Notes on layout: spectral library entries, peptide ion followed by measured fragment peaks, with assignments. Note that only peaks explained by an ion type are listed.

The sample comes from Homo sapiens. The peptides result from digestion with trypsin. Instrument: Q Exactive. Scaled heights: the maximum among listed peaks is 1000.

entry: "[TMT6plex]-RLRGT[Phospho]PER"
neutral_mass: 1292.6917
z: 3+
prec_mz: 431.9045
mz_values: [112.087,158.092,175.119,230.170,319.718,348.229,384.186,398.260,399.245,401.214,499.355,541.272]
intensity_values: [392,182,1000,824,86,125,127,390,484,447,75,202]
annotation: ["immonium R-NH3","y1-NH3+","y1+","intact tag","b3-NH3++","b4-NH3++","y3-NH3+","b5-H3PO4++","precursor-H3PO4+++","y3+","b2+","y5-H3PO4+"]
Reliability: very strong

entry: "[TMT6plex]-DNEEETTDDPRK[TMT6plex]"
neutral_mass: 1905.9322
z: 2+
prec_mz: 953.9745
mz_values: [230.170,254.161,345.196,376.275,459.241,515.349,588.284,612.402,629.429,689.328,717.320,846.364,1278.515]
intensity_values: [311,182,84,273,65,45,79,312,1000,67,76,55,187]
annotation: ["intact tag","int. PR","b1+","y1+","b2+","y2-NH3+","b3+","y3-NH3+","y3+","a4+","b4+","b5+","b9+"]
Reliability: very strong